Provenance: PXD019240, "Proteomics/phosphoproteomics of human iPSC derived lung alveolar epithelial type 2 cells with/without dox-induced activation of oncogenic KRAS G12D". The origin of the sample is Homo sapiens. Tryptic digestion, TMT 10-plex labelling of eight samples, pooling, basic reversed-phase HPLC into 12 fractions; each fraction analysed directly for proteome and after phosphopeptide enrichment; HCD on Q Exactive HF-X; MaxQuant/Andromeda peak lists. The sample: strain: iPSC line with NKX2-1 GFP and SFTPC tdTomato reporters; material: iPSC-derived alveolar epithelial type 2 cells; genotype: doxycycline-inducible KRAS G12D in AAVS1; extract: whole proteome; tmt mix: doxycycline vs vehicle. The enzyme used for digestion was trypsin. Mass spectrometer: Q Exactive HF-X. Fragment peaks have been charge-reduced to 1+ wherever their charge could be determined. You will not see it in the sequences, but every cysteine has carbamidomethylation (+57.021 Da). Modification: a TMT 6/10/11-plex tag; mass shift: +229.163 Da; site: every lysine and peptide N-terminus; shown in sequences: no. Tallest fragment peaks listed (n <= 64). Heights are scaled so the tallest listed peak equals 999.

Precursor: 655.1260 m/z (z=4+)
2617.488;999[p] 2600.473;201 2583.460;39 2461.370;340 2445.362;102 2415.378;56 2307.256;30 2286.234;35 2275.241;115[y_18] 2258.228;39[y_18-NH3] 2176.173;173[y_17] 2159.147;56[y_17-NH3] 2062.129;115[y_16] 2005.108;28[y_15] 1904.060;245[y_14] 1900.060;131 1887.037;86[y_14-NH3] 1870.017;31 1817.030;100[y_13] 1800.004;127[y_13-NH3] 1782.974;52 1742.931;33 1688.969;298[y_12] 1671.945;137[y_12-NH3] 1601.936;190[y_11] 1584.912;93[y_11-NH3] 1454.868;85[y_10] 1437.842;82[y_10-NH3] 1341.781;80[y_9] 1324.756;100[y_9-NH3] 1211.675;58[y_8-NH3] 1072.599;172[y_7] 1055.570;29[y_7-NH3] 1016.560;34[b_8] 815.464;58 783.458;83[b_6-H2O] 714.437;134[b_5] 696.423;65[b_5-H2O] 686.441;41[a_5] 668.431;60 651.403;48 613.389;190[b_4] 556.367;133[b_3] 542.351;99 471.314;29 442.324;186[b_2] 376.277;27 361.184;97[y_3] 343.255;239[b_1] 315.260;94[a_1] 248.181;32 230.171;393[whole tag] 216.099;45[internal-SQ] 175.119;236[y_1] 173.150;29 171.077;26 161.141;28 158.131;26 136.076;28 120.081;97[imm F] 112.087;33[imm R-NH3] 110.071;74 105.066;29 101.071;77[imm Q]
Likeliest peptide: LVNGTSQSFIIRPQKEGER (0.99)
Modified residues: only the fixed ones | Formula: C109[13C]8H195N31[15N]2O34 | Monoisotopic mass: 2616.4753 Da | Mass error: -0.2 ppm | Backbone bonds with an ion: 13 of 18 | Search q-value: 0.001 | Protein match: Focal adhesion kinase 1 (PTK2, Q05397) | Protein positions: 350-368 | Species: Homo sapiens | Neutral mass: 2616.475 Da | Residues the ladder does not order: I11-R12, P13-E16, G17-E18